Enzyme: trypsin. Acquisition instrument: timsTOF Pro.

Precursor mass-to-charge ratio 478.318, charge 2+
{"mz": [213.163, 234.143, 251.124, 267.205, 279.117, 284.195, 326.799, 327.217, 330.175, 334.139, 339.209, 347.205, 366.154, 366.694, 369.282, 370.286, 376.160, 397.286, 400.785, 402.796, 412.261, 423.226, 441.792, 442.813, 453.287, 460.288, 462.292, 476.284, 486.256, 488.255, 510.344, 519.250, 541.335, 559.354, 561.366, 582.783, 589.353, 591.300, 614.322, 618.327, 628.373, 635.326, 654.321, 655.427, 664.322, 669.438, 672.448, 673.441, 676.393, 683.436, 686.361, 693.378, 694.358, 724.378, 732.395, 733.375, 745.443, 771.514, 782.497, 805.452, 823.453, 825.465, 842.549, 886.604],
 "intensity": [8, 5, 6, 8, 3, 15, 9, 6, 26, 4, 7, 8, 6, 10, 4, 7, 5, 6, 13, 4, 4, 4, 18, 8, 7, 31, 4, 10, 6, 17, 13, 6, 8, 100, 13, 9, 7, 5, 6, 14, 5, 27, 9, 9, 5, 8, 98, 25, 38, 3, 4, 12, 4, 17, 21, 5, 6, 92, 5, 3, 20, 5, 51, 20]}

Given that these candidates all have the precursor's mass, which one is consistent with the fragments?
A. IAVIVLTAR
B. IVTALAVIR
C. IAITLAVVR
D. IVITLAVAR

A.

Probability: 99%
Annotation: 559.354 y5 | 672.448 y6 | 771.514 y7 | 842.549 y8 | 460.288 y4 | 330.175 y3-NH3 | 284.195 b3 | 347.205 y3 | 541.335 y5-H2O | 397.286 b4